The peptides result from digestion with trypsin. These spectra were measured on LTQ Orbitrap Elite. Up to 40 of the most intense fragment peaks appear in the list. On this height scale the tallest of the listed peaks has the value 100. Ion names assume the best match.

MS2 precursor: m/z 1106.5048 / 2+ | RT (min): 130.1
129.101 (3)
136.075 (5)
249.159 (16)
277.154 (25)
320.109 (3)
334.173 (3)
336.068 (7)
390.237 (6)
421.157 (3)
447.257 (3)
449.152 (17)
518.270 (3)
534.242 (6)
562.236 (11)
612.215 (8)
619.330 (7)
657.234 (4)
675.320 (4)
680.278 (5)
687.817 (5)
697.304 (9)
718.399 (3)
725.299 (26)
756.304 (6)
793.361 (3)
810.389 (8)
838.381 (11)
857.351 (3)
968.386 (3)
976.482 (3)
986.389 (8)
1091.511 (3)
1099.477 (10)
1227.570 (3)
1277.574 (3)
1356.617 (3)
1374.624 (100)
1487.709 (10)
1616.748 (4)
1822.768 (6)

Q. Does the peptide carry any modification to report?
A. Yes, namely methylthio (MMTS) blocking on C5.

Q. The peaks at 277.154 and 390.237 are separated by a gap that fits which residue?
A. The peaks are 113.083 apart, matching leucine or isoleucine (L/I) with residue mass 113.084.

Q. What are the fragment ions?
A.
y5: 619.330
y6: 718.399
y8: 976.482
y9: 1091.511
y11: 1277.574
y12: 1374.624
y12(2+): 687.817
y13: 1487.709
y14: 1616.748
y16: 1822.768
b2: 277.154
b3: 390.237
b4: 447.257
b6: 725.299
b7: 838.381
y12-H2O: 1356.617
a2: 249.159
a6: 697.304
a7: 810.389
int(LGC[Methylthio]): 320.109
int(YLG): 334.173
int(GC[Methylthio]E): 336.068
int(LGC[Methylthio]E): 449.152
int(PADDEE): 657.234
imm(Y): 136.075

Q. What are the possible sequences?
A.
1) LYLGC[Methylthio]EIPADDEEVTEIKE 99%

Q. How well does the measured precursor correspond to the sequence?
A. Calculated m/z: 1106.5054; error: -0.6 ppm.

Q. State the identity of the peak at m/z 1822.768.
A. mz=1822.768; ion=y16; description=the last 16 residues (GCEIPADDEEVTEIKE), charge 1+

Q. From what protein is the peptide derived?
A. GOLD domain-containing protein (HPBE_LOCUS4166, A0A183FD81), residues 76 to 94.

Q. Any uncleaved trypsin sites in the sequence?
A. Yes, 1: after K18.